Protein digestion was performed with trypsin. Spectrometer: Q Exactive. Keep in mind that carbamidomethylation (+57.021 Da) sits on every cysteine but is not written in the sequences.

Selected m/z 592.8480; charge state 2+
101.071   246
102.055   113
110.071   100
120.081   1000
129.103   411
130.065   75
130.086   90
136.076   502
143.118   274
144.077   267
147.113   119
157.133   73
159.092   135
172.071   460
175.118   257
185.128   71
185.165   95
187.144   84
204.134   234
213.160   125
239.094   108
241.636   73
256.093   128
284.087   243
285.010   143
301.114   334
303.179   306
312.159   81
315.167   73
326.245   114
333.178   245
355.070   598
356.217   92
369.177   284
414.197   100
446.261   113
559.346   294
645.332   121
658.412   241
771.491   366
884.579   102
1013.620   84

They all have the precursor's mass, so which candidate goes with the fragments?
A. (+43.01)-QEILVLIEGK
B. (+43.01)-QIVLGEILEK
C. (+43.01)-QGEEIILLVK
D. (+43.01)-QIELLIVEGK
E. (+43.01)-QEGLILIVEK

Candidate A, (+43.01)-QEILVLIEGK.

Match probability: 0.90
Annotation: Imm-Q at 101.07; Imm-E at 102.06; y1-H2O at 129.10; y1-NH3 at 130.09; a1 at 144.08; y1 at 147.11; b1 at 172.07; y2 at 204.13; b2-NH3 at 284.09; b2 at 301.11; y3-H2O at 315.17; internal-ILV at 326.25; y3 at 333.18; internal-EIL at 356.22; b3 at 414.20; y4 at 446.26; y5 at 559.35; y6 at 658.41; y7 at 771.49; y8 at 884.58; y9 at 1013.62